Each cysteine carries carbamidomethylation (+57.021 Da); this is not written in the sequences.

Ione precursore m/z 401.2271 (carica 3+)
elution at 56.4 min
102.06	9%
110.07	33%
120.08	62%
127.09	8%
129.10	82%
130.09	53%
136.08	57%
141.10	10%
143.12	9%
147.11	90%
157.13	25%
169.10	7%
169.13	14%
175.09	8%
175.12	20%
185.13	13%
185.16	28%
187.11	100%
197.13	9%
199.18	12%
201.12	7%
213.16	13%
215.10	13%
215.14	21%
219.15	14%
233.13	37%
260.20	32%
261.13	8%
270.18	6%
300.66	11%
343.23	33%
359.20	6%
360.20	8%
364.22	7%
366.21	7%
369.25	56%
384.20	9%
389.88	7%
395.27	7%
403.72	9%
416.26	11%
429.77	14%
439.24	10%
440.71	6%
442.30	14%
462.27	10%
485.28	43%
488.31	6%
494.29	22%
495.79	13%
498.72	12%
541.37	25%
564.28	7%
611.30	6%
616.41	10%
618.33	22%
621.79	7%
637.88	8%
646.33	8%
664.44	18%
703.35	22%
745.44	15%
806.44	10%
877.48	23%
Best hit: DVELEKEVLK - 99%
PTMs: none | Molecular formula: C53H92N12O19 | Calculated monoisotopic mass: 1200.6602 Da | Error: -0.6 ppm | Matched intensity: 38% | Bonds covered: 7 of 9 | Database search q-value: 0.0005 | Observed mass: 1200.659 Da | Order not fixed by the main ion series: D1-V2, E7-V8
Peak assignments: y1 147.11, y2 260.20, y4 488.31, y5 616.41, y6 745.44, y7++ 429.77, y8++ 494.29, b2 215.10, y1-H2O 129.10, y1-NH3 130.09, y6-H2O++ 364.22, y8-H2O++ 485.28, a2 187.11, immonium E 102.06

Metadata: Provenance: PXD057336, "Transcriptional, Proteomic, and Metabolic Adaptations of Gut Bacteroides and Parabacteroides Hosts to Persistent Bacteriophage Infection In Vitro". Proteolytic enzyme: trypsin. Fragment spectra were generated by HCD and measured on Orbitrap Exploris 480.